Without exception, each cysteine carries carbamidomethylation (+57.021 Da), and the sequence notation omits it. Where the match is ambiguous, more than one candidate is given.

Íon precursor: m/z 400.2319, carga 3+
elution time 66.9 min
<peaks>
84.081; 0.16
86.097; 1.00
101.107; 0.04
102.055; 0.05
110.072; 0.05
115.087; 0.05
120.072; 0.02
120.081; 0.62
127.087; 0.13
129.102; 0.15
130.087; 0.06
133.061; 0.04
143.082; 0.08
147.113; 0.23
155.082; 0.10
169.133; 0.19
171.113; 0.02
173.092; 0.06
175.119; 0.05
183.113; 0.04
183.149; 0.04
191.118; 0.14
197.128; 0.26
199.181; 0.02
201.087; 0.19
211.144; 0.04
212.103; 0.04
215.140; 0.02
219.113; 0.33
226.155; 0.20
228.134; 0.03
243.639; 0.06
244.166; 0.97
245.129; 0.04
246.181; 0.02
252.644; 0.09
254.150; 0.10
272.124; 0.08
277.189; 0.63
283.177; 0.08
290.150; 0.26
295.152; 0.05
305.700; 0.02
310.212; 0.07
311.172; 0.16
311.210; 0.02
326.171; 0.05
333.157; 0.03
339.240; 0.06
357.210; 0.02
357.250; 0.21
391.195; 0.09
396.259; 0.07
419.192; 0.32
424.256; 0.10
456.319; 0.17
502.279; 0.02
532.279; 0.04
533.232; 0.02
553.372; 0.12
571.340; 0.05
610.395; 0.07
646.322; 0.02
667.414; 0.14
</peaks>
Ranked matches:
* FAAEIGGPVIPK, very high
Error: -1.6 ppm | Share of listed intensity explained: 89% | Bonds covered: 10 of 11 | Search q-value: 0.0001 | Observed mass: 1197.674 Da | Stretches of unproven order: F1-A2
Assignments: 147.113: y1+, 244.166: y2+, 357.250: y3+, 456.319: y4+, 553.372: y5+, 277.189: y5++, 610.395: y6+, 305.700: y6++, 667.414: y7+, 219.113: b2+, 290.150: b3+, 419.192: b4+, 532.279: b5+, 646.322: b7+, 129.102: y1-H2O+, 130.087: y1-NH3+, 226.155: y2-H2O+, 339.240: y3-H2O+, 191.118: a2+, 391.195: a4+, 115.087: internal-AA-CO, 127.087: internal-GP-CO, 143.082: internal-AA, 155.082: internal-GP, 169.133: internal-PV-CO, 171.113: internal-IG, 173.092: internal-AE-CO, 183.149: internal-IP-CO, 197.128: internal-PV, 201.087: internal-AE, 211.144: internal-IP, 212.103: internal-GGP, 228.134: internal-IGG, 254.150: internal-GPV, 272.124: internal-AAE, 310.212: internal-PVI, 311.172: internal-GGPV, 84.081: imm. K-NH3, 86.097: imm. L/I, 101.107: imm. K, 102.055: imm. E, 120.081: imm. F

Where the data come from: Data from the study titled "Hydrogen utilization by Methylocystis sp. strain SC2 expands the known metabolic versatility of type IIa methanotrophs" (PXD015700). Sample source (organism): Methylocystis hydrogenophila. The sample: strain: SC2; material: cells. Proteolysis: trypsin. Analysis was carried out on Q Exactive.